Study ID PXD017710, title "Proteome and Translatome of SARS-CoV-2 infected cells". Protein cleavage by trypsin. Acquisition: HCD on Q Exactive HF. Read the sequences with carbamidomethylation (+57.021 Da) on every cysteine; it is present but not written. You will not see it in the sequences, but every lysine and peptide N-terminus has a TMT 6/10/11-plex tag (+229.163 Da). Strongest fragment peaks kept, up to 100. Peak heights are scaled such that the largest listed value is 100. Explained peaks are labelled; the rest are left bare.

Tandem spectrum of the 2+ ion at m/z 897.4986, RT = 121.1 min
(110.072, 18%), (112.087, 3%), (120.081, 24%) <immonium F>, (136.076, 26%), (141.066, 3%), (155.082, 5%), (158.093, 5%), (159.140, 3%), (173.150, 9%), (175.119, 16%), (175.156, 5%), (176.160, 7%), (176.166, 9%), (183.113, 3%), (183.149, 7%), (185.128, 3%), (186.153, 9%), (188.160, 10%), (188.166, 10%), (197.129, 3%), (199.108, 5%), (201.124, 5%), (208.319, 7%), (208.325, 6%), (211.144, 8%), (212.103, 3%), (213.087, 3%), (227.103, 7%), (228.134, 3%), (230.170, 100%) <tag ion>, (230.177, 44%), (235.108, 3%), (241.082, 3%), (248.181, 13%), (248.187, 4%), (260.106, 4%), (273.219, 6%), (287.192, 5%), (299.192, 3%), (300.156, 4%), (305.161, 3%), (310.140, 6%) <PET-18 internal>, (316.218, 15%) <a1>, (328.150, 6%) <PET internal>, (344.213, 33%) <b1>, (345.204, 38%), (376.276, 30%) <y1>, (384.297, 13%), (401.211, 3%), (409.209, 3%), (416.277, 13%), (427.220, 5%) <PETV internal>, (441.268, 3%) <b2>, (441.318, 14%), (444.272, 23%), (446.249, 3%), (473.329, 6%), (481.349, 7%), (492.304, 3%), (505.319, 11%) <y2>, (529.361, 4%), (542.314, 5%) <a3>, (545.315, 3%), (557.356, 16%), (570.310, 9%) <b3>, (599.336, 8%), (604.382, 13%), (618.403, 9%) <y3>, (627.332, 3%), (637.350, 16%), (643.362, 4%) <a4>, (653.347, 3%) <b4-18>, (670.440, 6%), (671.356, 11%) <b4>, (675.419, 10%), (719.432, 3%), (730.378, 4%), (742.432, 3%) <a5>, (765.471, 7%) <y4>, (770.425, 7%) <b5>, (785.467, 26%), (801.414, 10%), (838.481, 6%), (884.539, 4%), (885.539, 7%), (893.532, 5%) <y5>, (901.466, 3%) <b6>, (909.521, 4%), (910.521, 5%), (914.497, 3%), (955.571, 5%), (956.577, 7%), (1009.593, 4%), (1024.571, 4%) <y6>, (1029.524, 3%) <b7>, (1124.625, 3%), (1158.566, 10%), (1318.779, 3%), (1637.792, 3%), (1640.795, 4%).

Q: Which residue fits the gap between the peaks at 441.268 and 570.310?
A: It works out to 129.042, which fits glutamate (E) (residue mass 129.043).

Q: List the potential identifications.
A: NPETVMQFLEK, probability 99%

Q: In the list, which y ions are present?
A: y1, y2, y3, y4, y5 and y6.

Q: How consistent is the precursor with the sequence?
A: Taking 897.4972 as the calculated m/z, the error equals +1.5 ppm.